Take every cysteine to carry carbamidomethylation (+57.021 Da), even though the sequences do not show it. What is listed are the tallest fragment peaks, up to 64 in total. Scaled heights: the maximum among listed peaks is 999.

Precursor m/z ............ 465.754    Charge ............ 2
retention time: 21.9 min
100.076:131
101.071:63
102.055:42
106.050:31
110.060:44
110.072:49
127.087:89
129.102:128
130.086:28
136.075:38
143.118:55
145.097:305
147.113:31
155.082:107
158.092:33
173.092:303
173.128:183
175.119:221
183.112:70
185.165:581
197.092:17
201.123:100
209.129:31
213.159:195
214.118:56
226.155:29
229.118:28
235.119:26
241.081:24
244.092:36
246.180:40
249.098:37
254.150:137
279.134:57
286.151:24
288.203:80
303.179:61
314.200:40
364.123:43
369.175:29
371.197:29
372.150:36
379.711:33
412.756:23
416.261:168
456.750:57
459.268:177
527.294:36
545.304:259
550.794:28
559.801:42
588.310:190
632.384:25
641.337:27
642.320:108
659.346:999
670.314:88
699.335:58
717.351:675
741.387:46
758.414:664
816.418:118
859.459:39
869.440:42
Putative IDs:
- ATVNEQLR: high
Formula: C38H67N13O14
Theoretical neutral mass: 929.4930 Da
Cleavages seen: 7 of 7
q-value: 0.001
Residues the ladder does not order: none
Matched peaks:
y1 175.12
y2 288.20
y3 416.26
y4 545.30
y5 659.35
y6 758.41
y6++ 379.71
y7 859.46
b2 173.09
y1-NH3 158.09
y4-H2O 527.29
y5-H2O 641.34
y5-NH3 642.32
y6-NH3 741.39
y6-NH3++ 371.20
b2-H2O 155.08
b3-H2O 254.15
b4-NH3 369.18
a2 145.10
prec-H2O++ 456.75
internal TV-CO 173.13
internal TV-H2O 183.11
internal TV 201.12
internal VN 214.12
internal NE 244.09
internal NEQ 372.15
imm. Q 101.07
imm. E 102.06

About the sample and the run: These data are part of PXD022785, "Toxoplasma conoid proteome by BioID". Species sampled: Toxoplasma gondii RH. Conditions of this sample: strain: RH Δku80 TATi; material: tachyzoites; treatment: biotin; dose: 150 µM; time: 24 h; medium: ED1 medium in human foreskin fibroblasts; extract: streptavidin pulldown. Enzyme: trypsin. Source instrument: Q Exactive.